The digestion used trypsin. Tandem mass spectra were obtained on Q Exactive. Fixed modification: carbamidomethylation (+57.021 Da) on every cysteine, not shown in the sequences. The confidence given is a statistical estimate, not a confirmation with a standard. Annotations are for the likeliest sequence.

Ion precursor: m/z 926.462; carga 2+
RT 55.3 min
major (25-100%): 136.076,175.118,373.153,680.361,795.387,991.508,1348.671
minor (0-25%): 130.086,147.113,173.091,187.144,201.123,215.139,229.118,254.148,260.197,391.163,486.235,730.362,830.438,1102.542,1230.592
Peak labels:
y1-NH3: 130.09
imm Y: 136.08
y1: 147.11
internal TI-CO: 187.14
internal TI: 215.14
y2: 260.20
b4-H2O: 373.15
b4: 391.16
b5-H2O: 486.24
y6: 680.36
y7: 795.39
y9: 991.51
y10-NH3: 1102.54
y11-NH3: 1230.59
y12: 1348.67
Candidate: ASMTITQQPVN[+0.9840]GAYEIK
Confidence: high
Modifications: deamidation on N11
Elemental formula: C80H130N20O28S
Calculated mass: 1850.9084 Da
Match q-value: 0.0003
Observed mass: 1850.909 Da
Order taken from the database: A1-T4, T6-Q8, P9-V10, G12-E15